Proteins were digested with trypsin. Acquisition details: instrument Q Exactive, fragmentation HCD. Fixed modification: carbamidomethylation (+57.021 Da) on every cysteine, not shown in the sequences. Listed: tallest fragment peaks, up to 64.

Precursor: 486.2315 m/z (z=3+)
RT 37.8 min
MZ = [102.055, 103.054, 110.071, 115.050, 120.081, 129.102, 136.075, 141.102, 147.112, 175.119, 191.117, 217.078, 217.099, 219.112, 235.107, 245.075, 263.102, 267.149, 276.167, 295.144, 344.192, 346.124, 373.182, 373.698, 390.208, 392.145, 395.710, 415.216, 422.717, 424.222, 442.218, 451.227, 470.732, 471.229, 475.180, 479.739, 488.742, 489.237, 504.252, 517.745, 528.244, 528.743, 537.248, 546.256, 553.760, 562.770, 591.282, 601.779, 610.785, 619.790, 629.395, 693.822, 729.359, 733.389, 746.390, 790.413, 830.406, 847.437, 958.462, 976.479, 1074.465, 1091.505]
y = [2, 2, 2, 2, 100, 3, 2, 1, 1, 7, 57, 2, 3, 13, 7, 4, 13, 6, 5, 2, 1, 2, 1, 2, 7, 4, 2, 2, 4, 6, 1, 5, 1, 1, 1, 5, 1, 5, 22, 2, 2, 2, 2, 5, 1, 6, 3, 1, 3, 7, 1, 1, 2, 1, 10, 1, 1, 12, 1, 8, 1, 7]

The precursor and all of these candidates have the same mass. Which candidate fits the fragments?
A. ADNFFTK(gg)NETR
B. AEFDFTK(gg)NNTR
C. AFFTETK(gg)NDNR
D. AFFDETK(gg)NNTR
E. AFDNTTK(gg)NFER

The answer is AFFDETK(gg)NNTR, option D.

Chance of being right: 99%
Fragment assignments: 102.06: imm E | 120.08: imm F | 175.12: y1 | 191.12: a2 | 219.11: b2 | 235.11: internal FD-CO | 245.08: internal DE | 263.10: internal FD | 267.15: internal FF-CO | 276.17: y2 | 295.14: internal FF | 344.19: internal TK(gg) | 346.12: internal DET | 373.18: y3-NH3 | 373.70: y5^2 | 390.21: y3 | 392.15: internal FDE | 415.22: y6-H2O^2 | 424.22: y6^2 | 471.23: internal K(gg)NN | 479.74: y7-H2O^2 | 488.74: y7^2 | 504.25: y4 | 537.25: y8-H2O^2 | 546.26: y8^2 | 610.79: y9-H2O^2 | 619.79: y9^2 | 729.36: y5-NH3 | 746.39: y5 | 830.41: y6-NH3 | 847.44: y6 | 958.46: y7-H2O | 976.48: y7 | 1091.51: y8